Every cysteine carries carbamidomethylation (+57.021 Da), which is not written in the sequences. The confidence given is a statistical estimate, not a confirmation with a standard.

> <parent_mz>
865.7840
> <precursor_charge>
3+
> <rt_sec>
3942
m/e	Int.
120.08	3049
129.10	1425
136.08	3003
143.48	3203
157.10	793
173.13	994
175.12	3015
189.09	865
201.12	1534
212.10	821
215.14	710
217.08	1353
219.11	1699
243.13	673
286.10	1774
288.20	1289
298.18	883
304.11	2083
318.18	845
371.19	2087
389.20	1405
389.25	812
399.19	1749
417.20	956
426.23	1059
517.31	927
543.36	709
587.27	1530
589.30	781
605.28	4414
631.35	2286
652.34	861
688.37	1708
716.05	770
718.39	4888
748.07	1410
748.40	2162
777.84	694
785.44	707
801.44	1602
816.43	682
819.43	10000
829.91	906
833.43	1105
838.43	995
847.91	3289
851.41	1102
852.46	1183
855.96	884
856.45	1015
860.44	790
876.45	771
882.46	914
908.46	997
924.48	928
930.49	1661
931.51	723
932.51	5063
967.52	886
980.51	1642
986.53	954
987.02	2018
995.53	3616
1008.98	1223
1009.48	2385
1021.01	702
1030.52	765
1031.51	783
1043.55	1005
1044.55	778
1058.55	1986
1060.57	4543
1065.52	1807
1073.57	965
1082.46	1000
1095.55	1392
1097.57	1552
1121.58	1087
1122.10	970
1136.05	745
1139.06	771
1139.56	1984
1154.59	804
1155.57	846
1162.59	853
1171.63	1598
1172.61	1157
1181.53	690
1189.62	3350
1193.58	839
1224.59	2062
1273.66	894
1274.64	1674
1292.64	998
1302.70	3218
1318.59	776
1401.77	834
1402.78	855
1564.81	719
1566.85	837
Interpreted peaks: none
Peptide candidates: no reliable match
Precursor neutral mass: 2594.330 Da

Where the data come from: The digestion used trypsin. The experiment used Orbitrap Ascend as its mass spectrometer.